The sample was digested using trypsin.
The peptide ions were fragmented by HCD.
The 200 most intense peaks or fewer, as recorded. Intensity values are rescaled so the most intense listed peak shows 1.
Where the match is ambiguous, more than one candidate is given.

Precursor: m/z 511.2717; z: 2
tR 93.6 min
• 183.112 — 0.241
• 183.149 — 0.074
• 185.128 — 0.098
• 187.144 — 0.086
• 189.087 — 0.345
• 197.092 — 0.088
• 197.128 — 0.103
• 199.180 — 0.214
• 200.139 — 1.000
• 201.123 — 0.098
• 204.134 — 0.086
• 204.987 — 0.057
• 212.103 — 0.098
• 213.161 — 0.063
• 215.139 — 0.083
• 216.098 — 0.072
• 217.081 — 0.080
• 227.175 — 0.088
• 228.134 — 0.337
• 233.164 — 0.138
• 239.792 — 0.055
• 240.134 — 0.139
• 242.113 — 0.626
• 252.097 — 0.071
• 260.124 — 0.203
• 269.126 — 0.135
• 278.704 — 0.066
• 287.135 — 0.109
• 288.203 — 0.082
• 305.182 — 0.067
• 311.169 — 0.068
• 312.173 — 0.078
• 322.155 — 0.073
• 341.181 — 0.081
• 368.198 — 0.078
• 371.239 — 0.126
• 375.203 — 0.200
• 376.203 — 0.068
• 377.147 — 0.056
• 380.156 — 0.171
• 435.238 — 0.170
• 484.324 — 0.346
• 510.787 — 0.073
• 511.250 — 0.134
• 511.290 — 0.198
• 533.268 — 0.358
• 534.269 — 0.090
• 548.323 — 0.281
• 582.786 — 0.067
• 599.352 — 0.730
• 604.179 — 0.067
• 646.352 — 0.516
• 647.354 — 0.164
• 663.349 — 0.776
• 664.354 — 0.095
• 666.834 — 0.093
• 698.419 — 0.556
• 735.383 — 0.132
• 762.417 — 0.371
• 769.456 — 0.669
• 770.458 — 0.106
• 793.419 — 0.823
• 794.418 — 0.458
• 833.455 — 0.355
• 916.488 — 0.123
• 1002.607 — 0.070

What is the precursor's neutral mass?
1020.529 Da. Working: subtract the proton mass 1.00728 from the m/z, then multiply by 2.

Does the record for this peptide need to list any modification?
Yes: oxidation on M8.

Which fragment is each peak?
[(322.155, "y2 +M[Oxidation]R"), (435.238, "y3 +L"), (548.323, "y4 +L"), (663.349, "y5 +D"), (762.417, "y6 +V"), (833.455, "y7 +A"), (189.087, "b2 +ST"), (260.124, "b3 +A"), (371.239, "y3-CH4SO"), (484.324, "y4-CH4SO"), (599.352, "y5-CH4SO"), (698.419, "y6-CH4SO"), (769.456, "y7-CH4SO"), (916.488, "y8-H2O"), (242.113, "b3-H2O"), (341.181, "b4-H2O"), (664.354, "y5 13C"), (770.458, "y7-CH4SO 13C")]

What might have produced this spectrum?
STAVDLLM[Oxidation]R 0.99
Probable co-eluting peptide: NLFLTQER (2+, m/z 510.78): b2 228.134, b3 375.203, y4 533.268, y5 646.352, y6 793.419